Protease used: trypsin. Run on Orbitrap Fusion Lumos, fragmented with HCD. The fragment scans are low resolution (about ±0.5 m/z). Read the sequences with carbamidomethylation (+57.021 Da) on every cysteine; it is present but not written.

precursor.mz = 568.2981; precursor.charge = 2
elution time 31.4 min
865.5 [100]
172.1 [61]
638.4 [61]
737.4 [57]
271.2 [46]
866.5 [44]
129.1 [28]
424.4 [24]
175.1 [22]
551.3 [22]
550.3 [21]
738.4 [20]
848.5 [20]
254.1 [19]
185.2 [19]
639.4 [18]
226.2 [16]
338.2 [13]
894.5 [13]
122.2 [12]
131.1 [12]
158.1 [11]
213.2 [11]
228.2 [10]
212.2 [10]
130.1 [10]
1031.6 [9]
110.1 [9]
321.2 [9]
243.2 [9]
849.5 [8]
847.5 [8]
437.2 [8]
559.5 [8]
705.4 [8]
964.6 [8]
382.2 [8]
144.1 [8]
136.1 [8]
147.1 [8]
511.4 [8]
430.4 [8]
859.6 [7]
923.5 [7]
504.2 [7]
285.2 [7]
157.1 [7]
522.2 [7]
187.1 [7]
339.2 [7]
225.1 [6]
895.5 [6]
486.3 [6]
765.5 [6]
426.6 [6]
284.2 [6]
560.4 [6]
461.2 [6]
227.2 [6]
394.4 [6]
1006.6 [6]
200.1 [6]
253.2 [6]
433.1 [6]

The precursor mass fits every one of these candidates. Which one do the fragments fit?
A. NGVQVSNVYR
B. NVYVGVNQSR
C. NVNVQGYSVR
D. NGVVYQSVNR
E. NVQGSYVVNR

Option A, NGVQVSNVYR.

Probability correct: 99%
Peak labels: 175.1 y1 | 338.2 y2 | 437.2 y3 | 551.3 y4 | 638.4 y5 | 737.4 y6 | 865.5 y7 | 964.6 y8 | 511.4 y9²⁺ | 172.1 b2 | 271.2 b3 | 157.1 y1-H2O | 158.1 y1-NH3 | 321.2 y2-NH3 | 847.5 y7-H2O | 848.5 y7-NH3 | 424.4 y7-H2O²⁺ | 253.2 b3-H2O | 254.1 b3-NH3 | 382.2 b4-NH3 | 144.1 a2 | 243.2 a3 | 559.5 precursor-H2O²⁺ | 136.1 Y immonium | 639.4 y5+i | 738.4 y6+i | 849.5 y7-NH3+i | 866.5 y7+i